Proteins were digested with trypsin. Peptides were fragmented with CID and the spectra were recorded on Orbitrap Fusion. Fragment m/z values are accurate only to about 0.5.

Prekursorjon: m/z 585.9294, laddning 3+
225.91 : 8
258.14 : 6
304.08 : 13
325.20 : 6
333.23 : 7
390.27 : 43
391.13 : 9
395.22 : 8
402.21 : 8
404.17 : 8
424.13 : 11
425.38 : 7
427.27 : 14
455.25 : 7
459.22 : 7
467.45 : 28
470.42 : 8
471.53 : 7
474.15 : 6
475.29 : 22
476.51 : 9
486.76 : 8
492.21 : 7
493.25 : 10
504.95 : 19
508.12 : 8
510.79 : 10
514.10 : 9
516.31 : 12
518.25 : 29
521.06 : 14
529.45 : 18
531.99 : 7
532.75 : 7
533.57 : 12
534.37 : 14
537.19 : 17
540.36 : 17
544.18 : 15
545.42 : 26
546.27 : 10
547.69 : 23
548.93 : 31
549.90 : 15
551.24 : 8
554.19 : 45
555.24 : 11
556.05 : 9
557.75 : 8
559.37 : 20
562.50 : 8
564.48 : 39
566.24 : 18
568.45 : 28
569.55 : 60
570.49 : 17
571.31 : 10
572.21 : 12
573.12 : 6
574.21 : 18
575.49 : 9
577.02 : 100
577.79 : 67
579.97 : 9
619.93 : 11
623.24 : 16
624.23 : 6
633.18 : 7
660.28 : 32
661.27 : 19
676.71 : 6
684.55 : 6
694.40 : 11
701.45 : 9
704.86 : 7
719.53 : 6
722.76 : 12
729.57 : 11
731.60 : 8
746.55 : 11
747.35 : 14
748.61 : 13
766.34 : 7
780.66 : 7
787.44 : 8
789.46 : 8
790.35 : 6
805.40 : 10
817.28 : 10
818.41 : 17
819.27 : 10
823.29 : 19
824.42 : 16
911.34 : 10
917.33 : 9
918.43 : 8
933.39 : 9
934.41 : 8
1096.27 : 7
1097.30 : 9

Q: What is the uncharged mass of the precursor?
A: Neutral mass = 3 × (m/z − 1.00728) = 1754.766 Da.

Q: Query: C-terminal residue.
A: K, that is, lysine.

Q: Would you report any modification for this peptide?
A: No, there is none to report.

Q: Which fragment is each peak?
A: y(3) 333.23 | y(4) 390.27 | y(5) 518.25 | y(7) 660.28 | y(8) 789.46 | y(8)^2 395.22 | y(10) 933.39 | y(10)^2 467.45 | y(11)^2 531.99 | y(15)^2 731.60 | b(5) 623.24 | b(6) 694.40 | b(7) 823.29 | b(10) 1096.27 | b(10)^2 548.93 | b(12)^2 619.93 | y(2)-H2O 258.14 | y(6)-NH3 572.21 | b(16)^2 or b(7)-H2O 805.40 | y(4)+i 391.13 | b(5)+i 624.23

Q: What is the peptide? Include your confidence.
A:
* MYAEQAESGEAAQGGEK | very high, 99%